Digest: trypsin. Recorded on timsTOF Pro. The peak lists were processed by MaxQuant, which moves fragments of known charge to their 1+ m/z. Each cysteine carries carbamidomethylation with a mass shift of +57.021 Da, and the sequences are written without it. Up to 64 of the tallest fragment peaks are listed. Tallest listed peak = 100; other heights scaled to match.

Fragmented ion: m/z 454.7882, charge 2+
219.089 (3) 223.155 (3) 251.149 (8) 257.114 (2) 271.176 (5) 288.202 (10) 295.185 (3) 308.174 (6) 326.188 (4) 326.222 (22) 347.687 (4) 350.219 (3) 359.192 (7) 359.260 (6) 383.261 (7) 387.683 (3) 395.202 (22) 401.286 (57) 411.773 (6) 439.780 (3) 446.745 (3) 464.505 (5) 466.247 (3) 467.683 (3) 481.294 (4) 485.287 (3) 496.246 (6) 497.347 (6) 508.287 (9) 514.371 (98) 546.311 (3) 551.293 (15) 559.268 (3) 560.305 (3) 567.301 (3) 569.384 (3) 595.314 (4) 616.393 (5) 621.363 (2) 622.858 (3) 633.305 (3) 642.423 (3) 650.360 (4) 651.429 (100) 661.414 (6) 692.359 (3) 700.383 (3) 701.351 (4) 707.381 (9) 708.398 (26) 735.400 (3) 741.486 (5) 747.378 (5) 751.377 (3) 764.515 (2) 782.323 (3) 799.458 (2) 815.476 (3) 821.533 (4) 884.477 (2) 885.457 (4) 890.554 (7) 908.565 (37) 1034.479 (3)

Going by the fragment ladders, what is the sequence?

Precursor m/z = 454.7882, charge = 2+, neutral mass = 907.562 Da.

Stepping through the y ions from the C-terminus, beginning from water plus a proton (19.018):
y2 288.202: +269.184 = possibly L/I + R
y3 401.286: +113.084 = L/I
y4 514.371: +113.085 = L/I
y5 651.429: +137.058 = H
y6 764.515: +113.086 = L/I
y7 821.533: +57.018 = G
Beyond the last y ion, up to the whole peptide (MH+): 87.04 = S

b ladder from the N-terminus, baseline proton = 1.007:
b ion 395.202: +394.195 = unidentified residues
b ion 508.287: +113.085 = L/I
b ion 621.363: +113.076 = L/I
From the last b ion to the whole peptide (MH+ - H2O): 269.20 = possibly L/I + R

The steps fix SGLHLL[gap 269.184], where a mass stands for residues that they leave open. L is written for L/I.

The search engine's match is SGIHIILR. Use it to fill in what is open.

269.184 = LR (calculated 269.185)
Peptide mass: 907.560 Da (calculated).

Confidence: 99%
Annotation:
288.202	y2
401.286	y3
514.371	y4
651.429	y5
326.222	y5²⁺
764.515	y6
821.533	y7
395.202	b4
508.287	b5
621.363	b6
271.176	y2-NH3
497.347	y4-NH3
908.565	prec
223.155	int(IH-CO)
251.149	int(IH)